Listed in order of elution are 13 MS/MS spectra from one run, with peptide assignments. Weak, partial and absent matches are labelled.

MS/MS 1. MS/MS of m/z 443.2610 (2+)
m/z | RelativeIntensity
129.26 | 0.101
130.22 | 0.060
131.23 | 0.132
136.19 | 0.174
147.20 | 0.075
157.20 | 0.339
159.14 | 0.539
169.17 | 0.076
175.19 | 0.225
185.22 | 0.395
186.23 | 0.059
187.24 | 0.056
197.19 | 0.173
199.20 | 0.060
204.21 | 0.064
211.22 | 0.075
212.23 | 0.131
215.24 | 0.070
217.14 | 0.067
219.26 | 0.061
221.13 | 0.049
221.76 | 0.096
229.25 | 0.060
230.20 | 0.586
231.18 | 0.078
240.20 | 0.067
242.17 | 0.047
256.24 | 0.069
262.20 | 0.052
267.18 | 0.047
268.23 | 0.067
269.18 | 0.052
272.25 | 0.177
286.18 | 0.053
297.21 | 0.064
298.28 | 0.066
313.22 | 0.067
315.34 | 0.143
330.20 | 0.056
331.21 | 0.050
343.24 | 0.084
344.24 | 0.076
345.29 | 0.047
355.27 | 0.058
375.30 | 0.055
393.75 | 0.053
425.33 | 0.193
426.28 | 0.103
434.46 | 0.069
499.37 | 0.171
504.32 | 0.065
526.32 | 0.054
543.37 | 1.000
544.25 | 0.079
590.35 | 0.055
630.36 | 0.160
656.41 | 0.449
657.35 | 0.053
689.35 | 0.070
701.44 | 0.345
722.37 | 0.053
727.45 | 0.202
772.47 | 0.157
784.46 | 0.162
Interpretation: TGAITPVAR
ID confidence: 0.50
Alternatives: LAASPTVAR (0.35)
Assignments (first sequence):
| m/z | ion |
|---|---|
| 131.23 | a(2) |
| 157.20 | y(1)-H2O |
| 159.14 | b(2) |
| 175.19 | y(1) |
| 212.23 | b(3)-H2O |
| 221.76 | y(4)++ |
| 229.25 | y(2)-NH3 |
| 230.20 | b(3) |
| 272.25 | y(5)++ |
| 343.24 | b(4) |
| 345.29 | y(3) |
| 425.33 | y(4)-NH3 |
| 526.32 | y(5)-NH3 |
| 543.37 | y(5) |
| 544.25 | y(5) isotope |
| 656.41 | y(6) |
| 657.35 | y(6) isotope |
| 727.45 | y(7) |
| 784.46 | y(8) |

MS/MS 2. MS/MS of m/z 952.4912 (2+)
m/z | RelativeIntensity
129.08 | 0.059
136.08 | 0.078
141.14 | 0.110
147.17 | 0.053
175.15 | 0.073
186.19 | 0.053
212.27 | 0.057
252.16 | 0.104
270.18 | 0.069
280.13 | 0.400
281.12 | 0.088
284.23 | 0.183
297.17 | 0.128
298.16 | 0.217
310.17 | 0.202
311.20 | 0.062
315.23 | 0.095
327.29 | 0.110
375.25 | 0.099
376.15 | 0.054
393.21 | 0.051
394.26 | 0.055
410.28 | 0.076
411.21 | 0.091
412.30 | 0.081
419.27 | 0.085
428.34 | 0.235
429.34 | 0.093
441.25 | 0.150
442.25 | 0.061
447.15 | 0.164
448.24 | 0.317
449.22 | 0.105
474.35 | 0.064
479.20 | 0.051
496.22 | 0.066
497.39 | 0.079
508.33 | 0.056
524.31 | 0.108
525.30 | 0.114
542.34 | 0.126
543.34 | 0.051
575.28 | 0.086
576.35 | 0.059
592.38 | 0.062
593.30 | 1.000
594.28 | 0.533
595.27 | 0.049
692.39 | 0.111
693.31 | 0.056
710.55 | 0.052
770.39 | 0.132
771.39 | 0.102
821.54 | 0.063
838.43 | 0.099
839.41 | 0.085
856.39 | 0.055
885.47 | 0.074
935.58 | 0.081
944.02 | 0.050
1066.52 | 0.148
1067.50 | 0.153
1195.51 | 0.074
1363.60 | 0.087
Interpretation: unassigned

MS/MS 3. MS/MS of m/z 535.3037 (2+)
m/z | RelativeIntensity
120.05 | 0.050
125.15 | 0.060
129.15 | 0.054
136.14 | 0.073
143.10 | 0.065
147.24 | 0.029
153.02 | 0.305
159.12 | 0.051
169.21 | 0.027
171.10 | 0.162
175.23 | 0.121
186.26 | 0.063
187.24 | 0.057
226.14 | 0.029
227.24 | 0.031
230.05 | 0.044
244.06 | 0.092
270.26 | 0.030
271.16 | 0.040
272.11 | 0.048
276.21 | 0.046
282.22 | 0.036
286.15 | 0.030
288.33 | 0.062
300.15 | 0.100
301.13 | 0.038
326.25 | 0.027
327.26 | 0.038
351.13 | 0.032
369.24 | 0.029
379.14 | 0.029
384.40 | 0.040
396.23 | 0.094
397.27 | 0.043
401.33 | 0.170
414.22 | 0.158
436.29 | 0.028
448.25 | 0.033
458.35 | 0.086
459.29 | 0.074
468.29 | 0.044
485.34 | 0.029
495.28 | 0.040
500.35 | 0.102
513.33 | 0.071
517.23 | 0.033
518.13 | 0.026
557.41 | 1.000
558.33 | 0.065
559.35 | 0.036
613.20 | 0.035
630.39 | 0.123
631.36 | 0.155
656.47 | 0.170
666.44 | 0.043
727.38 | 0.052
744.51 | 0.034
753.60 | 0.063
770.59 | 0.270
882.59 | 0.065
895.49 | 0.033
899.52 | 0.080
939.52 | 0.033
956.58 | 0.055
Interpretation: DQVGIPALTR
ID confidence: 0.50
Alternatives: other (0.50)
Assignments:
| m/z | ion |
|---|---|
| 175.23 | y(1) |
| 226.14 | b(2)-H2O |
| 227.24 | b(2)-NH3 |
| 244.06 | b(2) |
| 276.21 | y(2) |
| 326.25 | b(3)-NH3 |
| 414.22 | y(8)++ |
| 495.28 | b(5)-H2O |
| 513.33 | b(5) |
| 557.41 | y(5) |
| 558.33 | y(5) isotope |
| 727.38 | y(7) |
| 895.49 | b(9) |

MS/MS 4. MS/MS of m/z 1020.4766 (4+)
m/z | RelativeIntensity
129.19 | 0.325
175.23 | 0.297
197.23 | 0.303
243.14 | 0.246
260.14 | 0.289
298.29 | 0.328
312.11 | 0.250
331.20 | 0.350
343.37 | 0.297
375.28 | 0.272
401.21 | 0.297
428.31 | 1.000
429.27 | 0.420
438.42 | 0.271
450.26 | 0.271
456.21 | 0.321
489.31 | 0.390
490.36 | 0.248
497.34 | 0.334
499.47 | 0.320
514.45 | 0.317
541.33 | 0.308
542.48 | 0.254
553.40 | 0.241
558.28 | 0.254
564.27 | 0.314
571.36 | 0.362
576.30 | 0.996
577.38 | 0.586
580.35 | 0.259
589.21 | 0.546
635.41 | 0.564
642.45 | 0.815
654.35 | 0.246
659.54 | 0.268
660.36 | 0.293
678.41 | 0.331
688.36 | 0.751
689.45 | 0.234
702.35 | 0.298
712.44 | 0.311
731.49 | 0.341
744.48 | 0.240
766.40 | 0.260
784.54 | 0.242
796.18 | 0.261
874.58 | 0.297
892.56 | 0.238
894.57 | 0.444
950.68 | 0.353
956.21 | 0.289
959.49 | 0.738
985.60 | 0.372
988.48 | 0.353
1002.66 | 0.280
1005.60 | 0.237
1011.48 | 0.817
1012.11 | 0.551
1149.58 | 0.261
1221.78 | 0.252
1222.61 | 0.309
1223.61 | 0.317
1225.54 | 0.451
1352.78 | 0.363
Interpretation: KLWLTPSQQTDGINPDVNATPGGYNSVSDEQMANQM[Oxidation]R
ID confidence: 0.90
Alternatives: none
PTMs: oxidation on M36
Formula: C171H268N50O62S2
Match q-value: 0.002
Source protein: Putative virion structural protein 24 (SPN3US_0255, G5DEZ8)
Assignments:
| m/z | ion |
|---|---|
| 175.23 | y(1) |
| 428.31 | b(3) |
| 450.26 | y(3) |
| 541.33 | b(4) |
| 564.27 | y(4) |
| 635.41 | y(5) |
| 642.45 | b(5) |
| 678.41 | b(12)++ |
| 766.40 | y(6) |
| 894.57 | y(7) |
| 950.68 | y(17)++ |
| 1225.54 | y(10) |

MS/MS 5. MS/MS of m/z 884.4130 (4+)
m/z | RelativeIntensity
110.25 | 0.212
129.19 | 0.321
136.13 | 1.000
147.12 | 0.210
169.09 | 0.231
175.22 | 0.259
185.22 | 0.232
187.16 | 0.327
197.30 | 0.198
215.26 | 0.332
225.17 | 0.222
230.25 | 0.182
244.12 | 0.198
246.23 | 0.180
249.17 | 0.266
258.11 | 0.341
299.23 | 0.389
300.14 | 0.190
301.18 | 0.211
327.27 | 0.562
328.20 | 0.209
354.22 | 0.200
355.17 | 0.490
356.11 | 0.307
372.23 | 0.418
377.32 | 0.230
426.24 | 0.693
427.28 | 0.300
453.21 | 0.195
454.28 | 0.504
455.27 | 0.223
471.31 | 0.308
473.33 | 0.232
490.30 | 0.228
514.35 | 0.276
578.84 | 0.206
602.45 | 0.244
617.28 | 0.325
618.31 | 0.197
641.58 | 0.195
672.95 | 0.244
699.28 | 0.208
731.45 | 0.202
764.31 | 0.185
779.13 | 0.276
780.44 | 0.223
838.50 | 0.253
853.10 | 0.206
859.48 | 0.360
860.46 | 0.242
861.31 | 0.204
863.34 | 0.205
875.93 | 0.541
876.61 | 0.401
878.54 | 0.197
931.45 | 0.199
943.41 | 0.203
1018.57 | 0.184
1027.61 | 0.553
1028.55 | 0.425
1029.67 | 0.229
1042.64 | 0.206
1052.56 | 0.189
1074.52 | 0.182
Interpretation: QENVYYYITTLNENYHM[Oxidation]PAM[Oxidation]PAGAEEGIRK
ID confidence: 0.90
Alternatives: none
PTMs: oxidation on M17 and oxidation on M20
Formula: C155H232N40O51S2
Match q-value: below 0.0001
Assignments:
| m/z | ion |
|---|---|
| 110.25 | Imm-H |
| 129.19 | y(1)-H2O |
| 136.13 | Imm-Y |
| 147.12 | y(1) |
| 230.25 | a(2) |
| 258.11 | b(2) |
| 354.22 | b(3)-H2O |
| 355.17 | b(3)-NH3 |
| 372.23 | b(3) |
| 453.21 | b(4)-H2O |
| 454.28 | b(4)-NH3 |
| 471.31 | b(4) |
| 473.33 | y(4) |
| 514.35 | y(10)++ |
| 602.45 | y(5) |
| 617.28 | b(5)-NH3 |
| 731.45 | y(6) |
| 859.48 | y(8) |
| 860.46 | y(8) isotope |
| 1027.61 | y(10) |
| 1028.55 | y(10) isotope |

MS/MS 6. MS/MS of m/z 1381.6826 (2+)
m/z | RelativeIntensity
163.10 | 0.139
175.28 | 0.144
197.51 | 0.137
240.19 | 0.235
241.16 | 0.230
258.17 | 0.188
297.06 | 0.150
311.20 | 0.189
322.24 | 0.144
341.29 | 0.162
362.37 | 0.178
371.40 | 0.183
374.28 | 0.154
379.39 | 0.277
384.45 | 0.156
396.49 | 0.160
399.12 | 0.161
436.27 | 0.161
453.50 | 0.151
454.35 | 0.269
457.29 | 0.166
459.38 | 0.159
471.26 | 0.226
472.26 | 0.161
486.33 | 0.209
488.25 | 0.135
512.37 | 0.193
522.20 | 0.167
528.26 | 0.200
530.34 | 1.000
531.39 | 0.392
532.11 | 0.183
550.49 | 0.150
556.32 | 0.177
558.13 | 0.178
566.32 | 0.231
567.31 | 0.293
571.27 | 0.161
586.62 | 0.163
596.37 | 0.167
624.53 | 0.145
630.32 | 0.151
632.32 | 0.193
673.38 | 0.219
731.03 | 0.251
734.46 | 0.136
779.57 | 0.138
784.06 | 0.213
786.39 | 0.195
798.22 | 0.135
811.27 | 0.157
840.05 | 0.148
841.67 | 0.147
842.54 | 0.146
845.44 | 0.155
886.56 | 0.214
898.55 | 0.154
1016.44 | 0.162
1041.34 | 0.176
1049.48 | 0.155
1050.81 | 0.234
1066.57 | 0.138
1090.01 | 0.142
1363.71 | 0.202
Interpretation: none found

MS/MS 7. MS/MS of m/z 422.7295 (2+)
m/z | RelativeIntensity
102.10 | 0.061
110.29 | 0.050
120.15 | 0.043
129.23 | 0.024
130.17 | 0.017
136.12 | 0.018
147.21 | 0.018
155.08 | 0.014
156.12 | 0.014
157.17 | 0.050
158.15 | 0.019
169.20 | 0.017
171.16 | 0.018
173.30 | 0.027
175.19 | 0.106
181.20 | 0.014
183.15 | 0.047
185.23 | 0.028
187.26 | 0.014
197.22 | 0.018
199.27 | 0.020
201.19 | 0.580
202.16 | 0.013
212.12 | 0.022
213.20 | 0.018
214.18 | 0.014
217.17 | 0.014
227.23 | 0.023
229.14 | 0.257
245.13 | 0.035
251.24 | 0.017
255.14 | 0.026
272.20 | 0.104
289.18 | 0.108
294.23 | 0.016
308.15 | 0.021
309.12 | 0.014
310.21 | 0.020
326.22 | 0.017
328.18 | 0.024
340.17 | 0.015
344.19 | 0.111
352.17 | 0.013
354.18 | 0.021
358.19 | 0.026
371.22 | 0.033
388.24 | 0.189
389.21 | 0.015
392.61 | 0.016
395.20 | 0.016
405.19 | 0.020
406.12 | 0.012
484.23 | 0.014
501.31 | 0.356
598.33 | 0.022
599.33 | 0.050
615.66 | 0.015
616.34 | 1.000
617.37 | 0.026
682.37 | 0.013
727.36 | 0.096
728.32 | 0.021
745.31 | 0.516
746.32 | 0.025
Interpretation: DIAALDAR
ID confidence: 0.35
Alternatives: other (0.65)
Assignments:
| m/z | ion |
|---|---|
| 157.17 | y(1)-H2O |
| 175.19 | y(1) |
| 201.19 | a(2) |
| 212.12 | b(2)-NH3 |
| 229.14 | b(2) |
| 272.20 | a(3) |
| 344.19 | y(3)-NH3 |
| 371.22 | b(4) |
| 598.33 | y(6)-H2O |
| 616.34 | y(6) |
| 617.37 | y(6) isotope |

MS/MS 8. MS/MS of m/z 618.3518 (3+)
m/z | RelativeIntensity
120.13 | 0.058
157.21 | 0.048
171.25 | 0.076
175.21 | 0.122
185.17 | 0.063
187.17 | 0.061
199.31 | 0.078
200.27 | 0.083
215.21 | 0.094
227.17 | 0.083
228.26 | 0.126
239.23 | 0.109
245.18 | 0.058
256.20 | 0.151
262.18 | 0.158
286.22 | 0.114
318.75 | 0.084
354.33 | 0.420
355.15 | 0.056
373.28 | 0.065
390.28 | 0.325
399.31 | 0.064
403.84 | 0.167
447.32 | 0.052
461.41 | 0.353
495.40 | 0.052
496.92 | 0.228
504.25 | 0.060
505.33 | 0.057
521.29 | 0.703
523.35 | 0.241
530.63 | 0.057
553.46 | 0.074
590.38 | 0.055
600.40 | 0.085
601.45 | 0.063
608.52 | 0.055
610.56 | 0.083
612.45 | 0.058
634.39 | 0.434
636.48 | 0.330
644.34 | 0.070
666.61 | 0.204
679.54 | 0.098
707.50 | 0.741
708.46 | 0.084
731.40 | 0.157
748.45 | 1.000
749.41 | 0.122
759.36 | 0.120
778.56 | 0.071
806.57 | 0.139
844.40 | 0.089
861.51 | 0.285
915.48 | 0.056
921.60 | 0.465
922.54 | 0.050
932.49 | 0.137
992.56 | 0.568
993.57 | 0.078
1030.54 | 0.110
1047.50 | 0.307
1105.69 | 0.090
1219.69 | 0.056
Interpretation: VRPGILAVDALNLMQSR
ID confidence: 0.99
Alternatives: none
PTMs: none
Formula: C80H141N25O23S
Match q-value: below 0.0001
Assignments:
| m/z | ion |
|---|---|
| 157.21 | y(1)-H2O |
| 175.21 | y(1) |
| 228.26 | a(2) |
| 239.23 | b(2)-NH3 |
| 245.18 | y(2)-NH3 |
| 256.20 | b(2) |
| 262.18 | y(2) |
| 318.75 | b(6)++ |
| 354.33 | b(7)++ |
| 373.28 | y(3)-NH3 |
| 390.28 | y(3) |
| 403.84 | b(8)++ |
| 461.41 | b(9)++ |
| 495.40 | a(5) |
| 496.92 | b(10)++ |
| 504.25 | y(4)-NH3 |
| 521.29 | y(4) |
| 523.35 | b(5) |
| 553.46 | b(11)++ |
| 600.40 | y(11)-H2O++ |
| 608.52 | a(6) |
| 610.56 | b(12)++ |
| 612.45 | precursor-H2O+++ |
| 634.39 | y(5) |
| 636.48 | b(6) |
| 679.54 | a(7) |
| 707.50 | b(7) |
| 708.46 | b(7) isotope |
| 731.40 | y(6)-NH3 |
| 748.45 | y(6) |
| 749.41 | y(6) isotope |
| 806.57 | b(8) |
| 844.40 | y(7)-NH3 |
| 861.51 | y(7) |
| 915.48 | y(8)-NH3 |
| 921.60 | b(9) |
| 922.54 | b(9) isotope |
| 932.49 | y(8) |
| 992.56 | b(10) |
| 993.57 | b(10) isotope |
| 1030.54 | y(9)-NH3 |
| 1047.50 | y(9) |
| 1105.69 | b(11) |
| 1219.69 | b(12) |

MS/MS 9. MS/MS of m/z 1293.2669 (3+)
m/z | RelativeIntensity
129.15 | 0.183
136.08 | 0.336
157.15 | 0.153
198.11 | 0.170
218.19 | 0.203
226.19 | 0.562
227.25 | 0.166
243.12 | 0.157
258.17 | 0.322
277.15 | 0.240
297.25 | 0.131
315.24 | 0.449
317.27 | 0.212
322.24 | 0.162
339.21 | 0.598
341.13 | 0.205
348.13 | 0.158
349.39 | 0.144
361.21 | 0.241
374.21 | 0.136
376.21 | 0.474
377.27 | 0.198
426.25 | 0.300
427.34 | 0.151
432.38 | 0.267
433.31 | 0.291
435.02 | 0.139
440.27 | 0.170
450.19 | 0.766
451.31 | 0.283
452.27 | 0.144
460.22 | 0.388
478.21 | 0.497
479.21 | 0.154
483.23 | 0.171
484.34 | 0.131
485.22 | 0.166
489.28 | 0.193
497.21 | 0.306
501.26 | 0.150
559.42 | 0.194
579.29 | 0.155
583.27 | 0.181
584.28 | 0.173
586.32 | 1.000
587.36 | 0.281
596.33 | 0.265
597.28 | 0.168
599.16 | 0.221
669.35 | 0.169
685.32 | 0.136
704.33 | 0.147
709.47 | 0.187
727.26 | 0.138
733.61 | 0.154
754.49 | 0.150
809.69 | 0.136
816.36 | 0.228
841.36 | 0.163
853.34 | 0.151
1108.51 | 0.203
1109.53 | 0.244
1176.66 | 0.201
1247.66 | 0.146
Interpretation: TGVGYPQLSAVIEC[Carbamidomethyl]ADAAHGLGGMIVSDGGC[Carbamidomethyl]TM[Oxidation]PGDVAK
ID confidence: 0.85
Alternatives: other (0.15)
PTMs: carbamidomethylation on C14, carbamidomethylation on C31 and oxidation on M33
Formula: C162H261N45O57S4
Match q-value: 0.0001
Assignments:
| m/z | ion |
|---|---|
| 129.15 | y(1)-H2O |
| 136.08 | Imm-Y |
| 218.19 | y(2) |
| 258.17 | b(3) |
| 297.25 | b(4)-H2O |
| 315.24 | b(4) |
| 317.27 | y(3) |
| 432.38 | y(4) |
| 460.22 | b(5)-H2O |
| 478.21 | b(5) |
| 479.21 | b(5) isotope |
| 489.28 | y(5) |
| 586.32 | y(6) |
| 587.36 | y(6) isotope |
| 685.32 | b(7)-H2O |
| 816.36 | b(8) or y(8)-H2O |
| 1108.51 | y(11) |

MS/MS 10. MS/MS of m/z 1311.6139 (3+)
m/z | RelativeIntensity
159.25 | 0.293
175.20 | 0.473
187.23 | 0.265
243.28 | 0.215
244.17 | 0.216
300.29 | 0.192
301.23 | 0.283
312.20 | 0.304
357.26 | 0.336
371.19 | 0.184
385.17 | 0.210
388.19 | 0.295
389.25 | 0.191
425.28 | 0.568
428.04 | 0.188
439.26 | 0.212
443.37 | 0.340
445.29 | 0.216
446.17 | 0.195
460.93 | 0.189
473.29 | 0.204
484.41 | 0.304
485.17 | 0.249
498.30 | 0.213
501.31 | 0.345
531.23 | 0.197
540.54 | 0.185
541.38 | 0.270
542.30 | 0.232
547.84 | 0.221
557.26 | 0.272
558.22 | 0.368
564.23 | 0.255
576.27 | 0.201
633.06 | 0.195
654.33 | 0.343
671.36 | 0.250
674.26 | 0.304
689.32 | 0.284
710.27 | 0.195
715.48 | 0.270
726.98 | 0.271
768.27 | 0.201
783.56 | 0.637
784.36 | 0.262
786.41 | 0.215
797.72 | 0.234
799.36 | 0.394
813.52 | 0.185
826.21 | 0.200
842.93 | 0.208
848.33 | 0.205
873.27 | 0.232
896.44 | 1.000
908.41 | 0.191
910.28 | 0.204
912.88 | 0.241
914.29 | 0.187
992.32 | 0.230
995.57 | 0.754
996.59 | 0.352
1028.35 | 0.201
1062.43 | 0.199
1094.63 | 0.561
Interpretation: SVNSMGLGMM[Oxidation]GGGSLDDALGELETGSADAVVVLENDLHR
ID confidence: 0.70
Alternatives: SVNSMGLGM[Oxidation]MGGGSLDDALGELETGSADAVVVLENDLHR (0.30)
Assignments (first sequence):
| m/z | ion |
|---|---|
| 175.20 | y(1) |
| 187.23 | b(2) |
| 301.23 | b(3) |
| 312.20 | y(2) |
| 371.19 | b(4)-NH3 |
| 388.19 | b(4) |
| 425.28 | y(3) |
| 498.30 | y(8)++ |
| 547.84 | y(9)++ |
| 558.22 | b(6)-H2O |
| 576.27 | b(6) |
| 633.06 | y(11)++ |
| 654.33 | y(5) |
| 671.36 | b(7)-H2O |
| 689.32 | b(7) |
| 783.56 | y(6) |
| 896.44 | y(7) |
| 995.57 | y(8) |
| 996.59 | y(8) isotope |
| 1062.43 | y(20)++ |
| 1094.63 | y(9) |

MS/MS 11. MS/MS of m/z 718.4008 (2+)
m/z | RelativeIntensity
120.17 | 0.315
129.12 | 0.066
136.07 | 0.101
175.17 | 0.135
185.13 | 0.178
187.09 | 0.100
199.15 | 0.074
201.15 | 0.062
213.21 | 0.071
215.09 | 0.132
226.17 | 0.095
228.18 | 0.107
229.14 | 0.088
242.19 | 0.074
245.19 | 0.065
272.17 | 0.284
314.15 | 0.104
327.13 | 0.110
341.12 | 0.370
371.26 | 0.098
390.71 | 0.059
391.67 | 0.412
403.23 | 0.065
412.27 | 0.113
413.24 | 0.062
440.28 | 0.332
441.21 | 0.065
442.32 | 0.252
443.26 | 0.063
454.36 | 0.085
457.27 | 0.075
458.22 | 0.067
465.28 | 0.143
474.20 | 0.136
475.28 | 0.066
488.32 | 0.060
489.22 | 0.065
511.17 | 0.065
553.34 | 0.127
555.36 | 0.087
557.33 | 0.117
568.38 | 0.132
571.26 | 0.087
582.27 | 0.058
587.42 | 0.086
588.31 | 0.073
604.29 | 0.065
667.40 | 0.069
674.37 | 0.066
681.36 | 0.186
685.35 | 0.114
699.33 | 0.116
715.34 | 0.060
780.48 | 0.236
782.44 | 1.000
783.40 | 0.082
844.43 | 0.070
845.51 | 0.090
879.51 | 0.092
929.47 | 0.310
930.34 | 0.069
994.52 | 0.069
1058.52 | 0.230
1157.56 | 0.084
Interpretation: unidentified

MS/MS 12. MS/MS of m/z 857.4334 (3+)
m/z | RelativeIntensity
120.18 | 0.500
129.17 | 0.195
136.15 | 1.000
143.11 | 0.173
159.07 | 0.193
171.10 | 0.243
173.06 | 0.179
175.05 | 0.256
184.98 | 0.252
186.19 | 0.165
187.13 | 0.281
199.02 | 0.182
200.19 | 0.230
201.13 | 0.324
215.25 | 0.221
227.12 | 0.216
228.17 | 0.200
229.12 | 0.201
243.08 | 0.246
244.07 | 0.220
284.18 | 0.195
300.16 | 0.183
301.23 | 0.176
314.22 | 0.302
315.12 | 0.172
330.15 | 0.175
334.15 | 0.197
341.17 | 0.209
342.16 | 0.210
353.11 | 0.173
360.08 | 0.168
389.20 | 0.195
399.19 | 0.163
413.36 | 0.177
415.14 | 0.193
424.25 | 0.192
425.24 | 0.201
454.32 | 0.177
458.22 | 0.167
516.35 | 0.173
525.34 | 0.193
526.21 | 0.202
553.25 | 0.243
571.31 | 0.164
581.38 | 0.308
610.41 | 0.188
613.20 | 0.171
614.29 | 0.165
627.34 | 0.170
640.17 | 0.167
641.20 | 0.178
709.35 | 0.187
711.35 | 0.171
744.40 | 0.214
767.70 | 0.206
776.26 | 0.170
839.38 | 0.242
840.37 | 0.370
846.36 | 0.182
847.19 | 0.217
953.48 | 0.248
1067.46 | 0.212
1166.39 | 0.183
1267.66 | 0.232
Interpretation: no confident match

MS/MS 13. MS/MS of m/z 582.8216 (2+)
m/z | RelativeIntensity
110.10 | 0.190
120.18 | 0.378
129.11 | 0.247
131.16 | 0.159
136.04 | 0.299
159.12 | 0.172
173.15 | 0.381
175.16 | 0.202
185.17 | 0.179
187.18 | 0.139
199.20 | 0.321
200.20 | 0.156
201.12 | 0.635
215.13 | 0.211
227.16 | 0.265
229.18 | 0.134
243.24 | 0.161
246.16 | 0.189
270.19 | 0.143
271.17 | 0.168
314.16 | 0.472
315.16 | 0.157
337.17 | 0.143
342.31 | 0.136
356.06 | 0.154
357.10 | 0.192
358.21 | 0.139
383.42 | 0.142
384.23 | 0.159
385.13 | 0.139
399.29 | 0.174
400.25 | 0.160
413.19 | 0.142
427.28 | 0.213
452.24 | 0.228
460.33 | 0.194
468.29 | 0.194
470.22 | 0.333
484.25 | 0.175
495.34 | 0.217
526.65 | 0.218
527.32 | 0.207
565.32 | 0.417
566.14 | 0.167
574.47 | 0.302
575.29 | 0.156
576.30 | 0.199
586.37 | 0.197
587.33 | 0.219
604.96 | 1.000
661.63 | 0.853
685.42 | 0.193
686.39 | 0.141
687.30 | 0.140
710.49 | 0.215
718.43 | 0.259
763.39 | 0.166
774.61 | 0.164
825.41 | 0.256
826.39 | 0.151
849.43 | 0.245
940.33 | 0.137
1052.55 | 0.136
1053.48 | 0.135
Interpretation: unidentified

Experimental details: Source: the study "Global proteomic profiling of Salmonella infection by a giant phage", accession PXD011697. Material from Salmonella phage SPN3US was analysed. Sample details: material: cells; medium: M9CA medium with glucose. Digested with trypsin. Measurements were performed with Orbitrap Fusion Lumos as the instrument. Expect fragment mass errors of up to 0.5 m/z.